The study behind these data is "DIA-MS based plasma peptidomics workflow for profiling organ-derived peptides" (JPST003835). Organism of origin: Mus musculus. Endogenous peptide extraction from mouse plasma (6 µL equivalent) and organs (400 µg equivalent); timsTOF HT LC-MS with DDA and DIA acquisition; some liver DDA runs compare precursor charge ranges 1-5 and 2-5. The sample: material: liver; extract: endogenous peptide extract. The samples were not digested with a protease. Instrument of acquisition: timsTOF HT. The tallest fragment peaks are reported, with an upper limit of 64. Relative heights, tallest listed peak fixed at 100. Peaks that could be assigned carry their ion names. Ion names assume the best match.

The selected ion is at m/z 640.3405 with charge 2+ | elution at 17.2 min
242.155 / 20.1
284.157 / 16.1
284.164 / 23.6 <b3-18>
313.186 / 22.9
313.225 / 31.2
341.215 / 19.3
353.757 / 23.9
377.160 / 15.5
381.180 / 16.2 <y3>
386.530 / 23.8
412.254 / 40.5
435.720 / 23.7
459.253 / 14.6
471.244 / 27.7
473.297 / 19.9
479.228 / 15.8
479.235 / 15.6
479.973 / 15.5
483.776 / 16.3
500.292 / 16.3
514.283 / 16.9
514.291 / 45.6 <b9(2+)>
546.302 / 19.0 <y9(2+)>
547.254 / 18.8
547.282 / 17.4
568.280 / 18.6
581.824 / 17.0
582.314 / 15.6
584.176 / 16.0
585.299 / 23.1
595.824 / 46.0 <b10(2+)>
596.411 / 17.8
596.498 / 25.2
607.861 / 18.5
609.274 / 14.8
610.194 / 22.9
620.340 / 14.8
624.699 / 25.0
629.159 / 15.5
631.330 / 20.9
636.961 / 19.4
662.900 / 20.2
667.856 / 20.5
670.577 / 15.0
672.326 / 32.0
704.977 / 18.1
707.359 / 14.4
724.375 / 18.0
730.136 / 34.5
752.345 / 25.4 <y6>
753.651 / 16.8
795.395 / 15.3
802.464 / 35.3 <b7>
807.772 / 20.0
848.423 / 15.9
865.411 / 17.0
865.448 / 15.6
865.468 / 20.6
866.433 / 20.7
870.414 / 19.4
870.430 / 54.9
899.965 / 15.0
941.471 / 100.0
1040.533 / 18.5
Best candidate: STLLIHHPQYA
P(correct): 90%
Modifications: none
Mass error: -4.4 ppm
Share of listed intensity explained: 15%
Backbone bonds with an ion: 6 of 10
Protein's organism: Mus musculus
Neutral mass: 1278.666 Da
Order taken from the database: S1-T2